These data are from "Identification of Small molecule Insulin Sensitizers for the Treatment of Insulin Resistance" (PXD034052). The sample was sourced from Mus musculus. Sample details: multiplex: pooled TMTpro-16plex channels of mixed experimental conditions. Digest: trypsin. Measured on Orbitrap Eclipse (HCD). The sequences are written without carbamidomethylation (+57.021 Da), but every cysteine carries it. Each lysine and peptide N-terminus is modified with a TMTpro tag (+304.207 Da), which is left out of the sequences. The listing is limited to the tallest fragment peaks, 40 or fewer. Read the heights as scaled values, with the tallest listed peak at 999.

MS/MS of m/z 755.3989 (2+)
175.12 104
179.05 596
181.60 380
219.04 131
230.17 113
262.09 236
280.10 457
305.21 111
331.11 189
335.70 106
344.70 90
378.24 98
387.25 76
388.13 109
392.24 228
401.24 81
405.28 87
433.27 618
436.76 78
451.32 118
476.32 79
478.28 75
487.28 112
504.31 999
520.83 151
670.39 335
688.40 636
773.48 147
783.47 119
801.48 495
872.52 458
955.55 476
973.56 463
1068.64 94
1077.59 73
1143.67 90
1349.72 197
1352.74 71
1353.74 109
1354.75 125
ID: QAPSIATIGSTC 99%
Modified residues: only the fixed ones | Molecular formula: C57[13C]7H109N15[15N]2O22S | Monoisotopic mass: 1508.7829 Da | Error: +0.2 ppm | Intensity explained: 71% | Backbone bonds with an ion: 9 of 11 | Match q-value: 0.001 | Protein match: Filamin-C (Flnc, Q8VHX6) | Protein positions: 2144-2155 | Protein's organism: Mus musculus | Peptide ends: one end was not made by the enzyme | Residues the ladder does not order: P3-S4, I8-G9
Marked peaks:
175.12 104 n/a
179.05 596 y_1
181.60 380 n/a
219.04 131 n/a
230.17 113 n/a
262.09 236 y_2-H2O
280.10 457 y_2
305.21 111 whole tag
331.11 189 n/a
335.70 106 n/a
344.70 90 n/a
378.24 98 n/a
387.25 76 n/a
388.13 109 n/a
392.24 228 n/a
401.24 81 n/a
405.28 87 a_1
433.27 618 b_1
436.76 78 n/a
451.32 118 n/a
476.32 79 a_2
478.28 75 n/a
487.28 112 b_2-NH3
504.31 999 b_2
520.83 151 n/a
670.39 335 b_4-H2O
688.40 636 b_4
773.48 147 a_5
783.47 119 b_5-H2O
801.48 495 b_5
872.52 458 b_6
955.55 476 b_7-H2O
973.56 463 b_7
1068.64 94 b_8-H2O
1077.59 73 n/a
1143.67 90 b_9
1349.72 197 n/a
1352.74 71 n/a
1353.74 109 n/a
1354.75 125 n/a